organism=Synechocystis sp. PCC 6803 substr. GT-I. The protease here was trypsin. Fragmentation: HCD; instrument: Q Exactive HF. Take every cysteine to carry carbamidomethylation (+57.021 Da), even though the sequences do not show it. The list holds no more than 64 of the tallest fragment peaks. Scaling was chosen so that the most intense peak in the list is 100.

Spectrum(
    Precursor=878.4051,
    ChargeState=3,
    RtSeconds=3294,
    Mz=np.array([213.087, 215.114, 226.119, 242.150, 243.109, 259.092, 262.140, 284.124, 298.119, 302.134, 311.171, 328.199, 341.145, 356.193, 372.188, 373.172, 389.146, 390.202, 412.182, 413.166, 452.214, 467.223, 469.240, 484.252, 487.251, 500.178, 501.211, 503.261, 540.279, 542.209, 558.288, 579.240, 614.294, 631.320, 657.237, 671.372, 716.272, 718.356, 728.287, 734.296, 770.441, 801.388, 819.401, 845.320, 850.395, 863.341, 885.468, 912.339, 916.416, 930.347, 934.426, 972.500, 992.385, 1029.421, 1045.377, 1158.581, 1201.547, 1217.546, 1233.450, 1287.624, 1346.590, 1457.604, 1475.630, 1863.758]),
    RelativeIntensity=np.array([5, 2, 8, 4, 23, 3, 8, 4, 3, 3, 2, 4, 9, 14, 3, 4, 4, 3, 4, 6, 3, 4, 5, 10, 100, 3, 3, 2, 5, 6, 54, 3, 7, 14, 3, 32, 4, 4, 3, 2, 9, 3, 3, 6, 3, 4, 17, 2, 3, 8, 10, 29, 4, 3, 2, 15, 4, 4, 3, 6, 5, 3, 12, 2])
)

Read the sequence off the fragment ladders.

A neutral mass of 2632.193 Da follows from the precursor at m/z 878.4051 with charge 3+.

Beginning at water plus a proton (19.018), read the y ions from the C-terminus:
y2 262.140: +243.122 = a gap (could be D + K, or R + S, in either order)
y3 390.202: +128.062 = Q
y4 487.251: +97.049 = P
y5 558.288: +71.037 = A
y6 671.372: +113.084 = L/I
y7 770.441: +99.069 = V
y8 885.468: +115.027 = D
y9 972.500: +87.032 = S
y10 1158.581: +186.081 = W
y11 1287.624: +129.043 = E
Interval from the last y ion to the full peptide (MH+): 1345.58 = a gap (residues unknown)

b fragments, read from the N-terminus, starting with one proton (1.007):
b ion 243.109: +242.102 = a gap (could be N + Q, in either order)
b ion 356.193: +113.084 = L/I
b ion 484.252: +128.059 = Q
b ion 631.320: +147.068 = F
b ion 718.356: +87.036 = S
b ion 819.401: +101.045 = T
b ion 934.426: +115.025 = D
b ion 1217.546: +283.120 = a gap (could be P + W, in either order)
b ion 1346.590: +129.044 = E
b ion 1475.630: +129.040 = E
b ion 1863.758: +388.128 = a gap (residues unknown)

Partial sequence: (242.102 Da)LQFSTD(283.120 Da)EEWSDVLAPQ(243.122 Da). L = Leu or Ile.

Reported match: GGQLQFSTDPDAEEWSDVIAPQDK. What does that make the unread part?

242.102 = GGQ (calculated 242.102)
283.120 = PDA (calculated 283.117)
243.122 = DK (calculated 243.122)
Total: 2632.193 Da calculated, 2632.193 Da from the precursor.

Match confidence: confident
Annotated peaks:
mz,ion
262.14,y2
390.20,y3
487.25,y4
558.29,y5
671.37,y6
770.44,y7
885.47,y8
972.50,y9
1158.58,y10
1287.62,y11
850.40,y15 2+
243.11,b3
356.19,b4
484.25,b5
631.32,b6
718.36,b7
819.40,b8
934.43,b9
1217.55,b12
1346.59,b13
1475.63,b14
1863.76,b17
372.19,y3-H2O
373.17,y3-NH3
469.24,y4-H2O
540.28,y5-H2O
467.22,b5-NH3
614.29,b6-NH3
801.39,b8-H2O
916.42,b9-H2O
215.11,a3
328.20,a4
213.09,int(DP)
226.12,int(PQ)
242.15,int(QL)
259.09,int(EE)
284.12,int(PDA)
302.13,int(SDV)
341.15,int(PQD)
389.15,int(WSD)
412.18,int(APQD)
413.17,int(PDAE)
542.21,int(PDAEE)
728.29,int(PDAEEW)